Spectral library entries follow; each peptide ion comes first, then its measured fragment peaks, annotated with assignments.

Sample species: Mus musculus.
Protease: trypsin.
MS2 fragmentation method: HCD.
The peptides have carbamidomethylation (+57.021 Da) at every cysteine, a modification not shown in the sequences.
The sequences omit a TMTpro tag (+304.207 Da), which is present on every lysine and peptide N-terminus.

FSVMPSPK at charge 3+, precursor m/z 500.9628
139.09 / 17
157.10 / 299 internal PS-CO
167.08 / 59 internal PS-H2O
185.09 / 238 internal PS
229.10 / 15 internal MP
230.17 / 50
274.19 / 26
274.69 / 673 y2(2+)
305.21 / 47 intact tag
309.20 / 14 y3-H2O(2+)
316.13 / 30 internal MPS
318.21 / 54 y3(2+)
323.20 / 35
357.73 / 14 y4-H2O(2+)
366.73 / 82 y4(2+)
388.29 / 35
393.25 / 20
424.29 / 22 a1
432.25 / 13 y5(2+)
450.32 / 16
451.32 / 310 y1
452.28 / 122 b1
511.32 / 19 a2
521.30 / 109 b2-H2O
538.31 / 17
539.31 / 392 b2
547.37 / 42
548.37 / 995 y2
592.38 / 25
608.37 / 14
610.39 / 192 a3
617.39 / 24 y3-H2O
620.37 / 186 b3-H2O
635.40 / 169 y3
637.38 / 39
638.38 / 999 b3
644.39 / 10
645.39 / 237
714.45 / 47 y4-H2O
731.45 / 15
732.46 / 353 y4
741.43 / 89 a4
768.42 / 30
769.42 / 739 b4
925.51 / 10 a6
935.50 / 12 b6-H2O
953.51 / 50 b6
Probability correct: 99%

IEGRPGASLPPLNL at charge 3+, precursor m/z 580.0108
110.07 / 83
120.08 / 75
136.08 / 35
141.10 / 26
159.09 / 30
166.09 / 46
183.11 / 24
183.15 / 29
187.11 / 71
195.11 / 25 internal PP
200.14 / 53
212.09 / 121
228.13 / 28 y2-H2O
229.12 / 162 y2-NH3
230.17 / 88
232.18 / 30
233.18 / 45
246.14 / 139 y2
260.16 / 32
263.17 / 35
305.21 / 76 intact tag
321.21 / 31
323.22 / 58
325.19 / 35 internal PLN
380.74 / 26 b4(2+)
418.30 / 42 b1
422.24 / 68 internal PPLN
423.22 / 52
451.32 / 171
467.27 / 30
493.29 / 26 b7(2+)
522.81 / 56
525.45 / 35
527.80 / 97 b8-H2O(2+)
536.31 / 47 y5-NH3
536.81 / 379 b8(2+)
547.34 / 26 b2
552.37 / 44
553.33 / 50 y5
562.35 / 296
564.40 / 23
570.35 / 24
578.34 / 39
584.34 / 23 b9-H2O(2+)
593.35 / 999 b9(2+)
619.88 / 31
641.88 / 207 b10(2+)
672.40 / 27
690.40 / 97 b11(2+)
690.90 / 101 b11(2+) M+1
732.95 / 108
743.44 / 129 b4-NH3
746.94 / 95 b12(2+)
803.96 / 40 b13(2+)
804.46 / 84
804.96 / 119
1025.55 / 23
1157.70 / 44 a9
1185.69 / 46 b9
1303.76 / 28
1304.75 / 30
1306.76 / 29
1332.75 / 23
1446.78 / 27
Probability correct: 99%

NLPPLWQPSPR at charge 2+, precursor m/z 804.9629
159.09 / 46 imm. W
160.98 / 40
175.12 / 33 y1
212.14 / 23
230.17 / 69
232.18 / 25
233.18 / 65
255.15 / 118 y2-NH3
272.17 / 38 y2
298.12 / 25
305.21 / 59 intact tag
315.20 / 37
391.26 / 32 a1
419.26 / 450 b1
439.23 / 46 y4-NH3
451.32 / 38
456.26 / 105 y4
490.29 / 45
504.35 / 150 a2
532.34 / 448 b2
539.30 / 42 y9(2+)
565.36 / 31
567.29 / 24 y5-NH3
584.32 / 40 y5
603.38 / 30
604.38 / 37
622.34 / 72 internal PPLWQ
629.39 / 31 b3
716.46 / 27
717.47 / 29
770.39 / 61 y6
789.96 / 42
796.45 / 118 p-NH3(2+)
796.50 / 59
811.54 / 26 a5
831.51 / 31
839.53 / 92 b5
892.56 / 25
893.57 / 28
930.58 / 55
980.53 / 122 y8
993.53 / 25
997.61 / 26 a6
1005.64 / 24
1006.65 / 29
1025.61 / 53 b6
1043.66 / 31
1060.55 / 76 y9-NH3
1077.58 / 941 y9
1153.67 / 111 b7
1190.66 / 168 y10
1304.72 / 71
1337.76 / 23 b9
1376.74 / 60
1379.76 / 62
1430.76 / 44
1431.76 / 48
1433.77 / 35
1446.77 / 58
1447.77 / 526
1448.78 / 999
1451.79 / 301
1476.78 / 24
1477.79 / 49
Probability correct: 99%

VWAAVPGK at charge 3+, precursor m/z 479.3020
155.08 / 36 internal PG
159.09 / 11 imm. W
230.17 / 29
233.18 / 11
295.69 / 13
302.70 / 26
303.20 / 681 y3(2+)
305.21 / 32 intact tag
308.69 / 21
331.20 / 43
376.29 / 38 a1
388.29 / 12
403.28 / 10
404.28 / 202 b1
451.32 / 135 y1
473.30 / 11
507.34 / 23
508.34 / 480 y2
532.34 / 50
562.37 / 11 a2
590.36 / 154 b2
604.39 / 37
605.36 / 15
605.39 / 816 y3
633.40 / 22 a3
660.40 / 25
661.40 / 585 b3
704.44 / 54 a4
731.43 / 37
732.39 / 19
732.43 / 999 b4
803.51 / 43 a5
831.51 / 213 b5
Probability correct: 99%

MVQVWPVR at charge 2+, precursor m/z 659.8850
158.09 / 16 y1-NH3
159.09 / 98 imm. W
169.13 / 32
175.12 / 174 y1
197.13 / 28
214.15 / 11
228.13 / 10
230.17 / 31
232.18 / 19
233.18 / 28
257.16 / 13 y2-NH3
305.21 / 23 intact tag
332.19 / 14
354.21 / 133 y3-NH3
371.24 / 78 y3
408.26 / 22 a1
436.25 / 76 b1
474.77 / 12
507.33 / 11 a2
535.32 / 66 b2
540.29 / 36 y4-NH3
557.32 / 54 y4
650.88 / 14 p-H2O(2+)
651.37 / 13 p-NH3(2+)
656.39 / 31 y5
663.38 / 113 b3
734.46 / 24 a4
762.45 / 218 b4
784.45 / 55 y6
819.47 / 10
883.51 / 97 y7
904.54 / 15
920.54 / 41 a5
948.53 / 151 b5
1014.55 / 36
1045.58 / 11 b6
1086.59 / 45
1089.60 / 42
1140.60 / 41
1141.60 / 44
1143.61 / 17
1144.65 / 36 b7
1145.62 / 11
1156.63 / 73
1157.63 / 526
1158.63 / 999
1161.63 / 315
1163.64 / 241
1186.62 / 41
1187.62 / 79
Probability correct: 99%

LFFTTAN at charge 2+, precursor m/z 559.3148
120.08 / 846 imm. F
139.09 / 26
141.07 / 21
145.10 / 74 internal TA-CO
157.10 / 16
167.08 / 166
173.09 / 65 internal TA
175.11 / 12 internal TT-CO
185.09 / 101 internal TT-H2O
187.07 / 165 y2-NH3
203.10 / 14 internal TT
204.10 / 210 y2
210.12 / 15
230.17 / 11
231.11 / 61
256.13 / 27
288.12 / 13 y3-NH3
288.13 / 19
305.15 / 31 y3
305.21 / 29 intact tag
314.15 / 59
332.16 / 10
356.72 / 38
370.17 / 14
378.18 / 27
384.24 / 21
390.30 / 50 a1
398.24 / 135
407.25 / 24
418.30 / 303 b1
425.76 / 22
426.75 / 26
434.77 / 30
439.76 / 303
448.27 / 16
448.76 / 134
451.32 / 11
461.28 / 60
475.28 / 12
537.37 / 35 a2
541.30 / 19
564.36 / 14
565.37 / 999 b2
684.44 / 91 a3
712.44 / 636 b3
769.45 / 51
785.49 / 29 a4
795.47 / 310 b4-H2O
813.48 / 280 b4
852.49 / 36
870.50 / 63
878.51 / 48
886.54 / 33 a5
896.52 / 336 b5-H2O
914.53 / 174 b5
941.54 / 18
957.57 / 21 a6
967.56 / 83 b6-H2O
985.57 / 76 b6
Probability correct: 99%